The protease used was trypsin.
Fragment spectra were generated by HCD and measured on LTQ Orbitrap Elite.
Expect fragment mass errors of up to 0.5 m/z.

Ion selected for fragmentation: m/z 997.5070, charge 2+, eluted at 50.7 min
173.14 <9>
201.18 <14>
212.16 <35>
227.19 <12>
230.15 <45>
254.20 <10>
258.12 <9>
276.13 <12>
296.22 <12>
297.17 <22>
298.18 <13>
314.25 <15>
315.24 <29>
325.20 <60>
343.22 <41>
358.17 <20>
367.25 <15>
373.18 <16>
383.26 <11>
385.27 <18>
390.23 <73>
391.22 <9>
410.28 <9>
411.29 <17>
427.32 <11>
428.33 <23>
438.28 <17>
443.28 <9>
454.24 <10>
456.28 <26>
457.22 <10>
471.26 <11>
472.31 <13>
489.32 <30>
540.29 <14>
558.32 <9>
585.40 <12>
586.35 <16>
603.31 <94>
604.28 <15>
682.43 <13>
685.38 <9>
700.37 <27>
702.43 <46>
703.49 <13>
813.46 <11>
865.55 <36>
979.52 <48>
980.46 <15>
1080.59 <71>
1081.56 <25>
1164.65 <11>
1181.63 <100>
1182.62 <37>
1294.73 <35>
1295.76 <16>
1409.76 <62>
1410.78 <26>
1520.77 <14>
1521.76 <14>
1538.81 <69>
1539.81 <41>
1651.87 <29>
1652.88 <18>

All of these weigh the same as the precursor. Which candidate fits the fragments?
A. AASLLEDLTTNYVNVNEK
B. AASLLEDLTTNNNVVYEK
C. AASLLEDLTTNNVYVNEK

Answer: A
Tally of matched b and y ions: 20 for A, 16 for B and 18 for C.

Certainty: 99%
Explained peaks: 212.16 b3-H2O; 230.15 b3; 258.12 y2-H2O; 276.13 y2; 315.24 a4; 325.20 b4-H2O; 343.22 b4; 373.18 y3-NH3; 390.23 y3; 391.22 y3 isotope; 428.33 a5; 438.28 b5-H2O; 456.28 b5; 457.22 b5 isotope; 471.26 y4-H2O; 472.31 y4-NH3; 489.32 y4; 585.40 b6; 586.35 y5-NH3; 603.31 y5; 604.28 y5 isotope; 682.43 b7-H2O; 685.38 y6-NH3; 700.37 b7; 702.43 y6; 703.49 y6 isotope; 813.46 b8; 865.55 y7; 979.52 y8; 980.46 y8 isotope; 1080.59 y9; 1081.56 y9 isotope; 1164.65 y10-NH3; 1181.63 y10; 1182.62 y10 isotope; 1294.73 y11; 1295.76 y11 isotope; 1409.76 y12; 1410.78 y12 isotope; 1520.77 y13-H2O; 1538.81 y13; 1539.81 y13 isotope; 1651.87 y14; 1652.88 y14 isotope